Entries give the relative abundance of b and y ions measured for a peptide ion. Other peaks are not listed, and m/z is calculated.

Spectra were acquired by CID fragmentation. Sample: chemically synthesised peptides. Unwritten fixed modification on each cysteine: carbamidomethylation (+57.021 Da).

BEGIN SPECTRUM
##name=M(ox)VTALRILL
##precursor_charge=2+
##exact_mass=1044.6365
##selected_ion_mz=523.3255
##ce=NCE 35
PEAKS
245.186 (rel. 80) <y2>
247.111 (rel. 170) <b2>
344.694 (rel. 30) <b6 2+>
348.159 (rel. 60) <b3>
358.270 (rel. 20) <y3>
400.274 (rel. 20) <y7 2+>
401.236 (rel. 310) <b7 2+>
419.196 (rel. 40) <b4>
449.808 (rel. 50) <y8 2+>
457.778 (rel. 999) <b8 2+>
514.371 (rel. 480) <y4>
532.280 (rel. 30) <b5>
627.455 (rel. 130) <y5>
688.381 (rel. 80) <b6>
698.492 (rel. 160) <y6>
799.540 (rel. 519) <y7>
801.465 (rel. 330) <b7>
898.608 (rel. 10) <y8>
914.549 (rel. 90) <b8>
END SPECTRUM

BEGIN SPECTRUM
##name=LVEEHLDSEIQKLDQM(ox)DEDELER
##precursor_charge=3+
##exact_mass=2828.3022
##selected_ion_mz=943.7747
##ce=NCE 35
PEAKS
304.162 (rel. 20) <y2>
342.202 (rel. 20) <b3>
417.246 (rel. 60) <y3>
418.711 (rel. 10) <b7 2+>
453.196 (rel. 10) <y7 2+>
471.245 (rel. 40) <b4>
546.288 (rel. 270) <y4>
583.290 (rel. 20) <b10 2+>
590.743 (rel. 40) <y9 2+>
608.304 (rel. 200) <b5>
647.320 (rel. 20) <b11 2+>
648.256 (rel. 30) <y10 2+>
661.315 (rel. 120) <y5>
704.798 (rel. 40) <y11 2+>
711.367 (rel. 60) <b12 2+>
721.388 (rel. 220) <b6>
767.909 (rel. 200) <b13 2+>
768.846 (rel. 250) <y12 2+>
790.358 (rel. 240) <y6>
825.423 (rel. 470) <b14 2+>
832.875 (rel. 80) <y13 2+>
836.415 (rel. 230) <b7>
889.452 (rel. 330) <b15 2+>
905.385 (rel. 220) <y7>
923.447 (rel. 999) <b8>
953.939 (rel. 40) <y15 2+>
962.970 (rel. 30) <b16 2+>
997.455 (rel. 420) <y16 2+>
1020.483 (rel. 180) <b17 2+>
1052.490 (rel. 310) <b9>
1054.968 (rel. 699) <y17 2+>
1085.004 (rel. 40) <b18 2+>
1111.510 (rel. 569) <y18 2+>
1142.518 (rel. 190) <b19 2+>
1165.573 (rel. 220) <b10>
1180.479 (rel. 699) <y9>
1207.039 (rel. 40) <b20 2+>
1244.561 (rel. 170) <y20 2+>
1263.581 (rel. 40) <b21 2+>
1293.632 (rel. 240) <b11>
1295.506 (rel. 400) <y10>
1309.082 (rel. 310) <y21 2+>
1328.103 (rel. 50) <b22 2+>
1408.590 (rel. 170) <y11>
1421.727 (rel. 50) <b12>
1534.811 (rel. 10) <b13>
1536.685 (rel. 40) <y12>
1649.838 (rel. 30) <b14>
END SPECTRUM

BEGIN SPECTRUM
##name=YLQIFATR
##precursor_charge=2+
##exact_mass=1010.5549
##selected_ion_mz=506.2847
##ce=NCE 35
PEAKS
175.119 (rel. 30) <y1>
247.640 (rel. 20) <y4 2+>
276.167 (rel. 120) <y2>
277.155 (rel. 340) <b2>
347.204 (rel. 220) <y3>
368.211 (rel. 260) <y6 2+>
405.213 (rel. 450) <b3>
424.753 (rel. 40) <y7 2+>
494.272 (rel. 529) <y4>
518.297 (rel. 160) <b4>
607.356 (rel. 589) <y5>
665.366 (rel. 130) <b5>
735.415 (rel. 999) <y6>
736.403 (rel. 460) <b6>
837.451 (rel. 30) <b7>
848.499 (rel. 20) <y7>
END SPECTRUM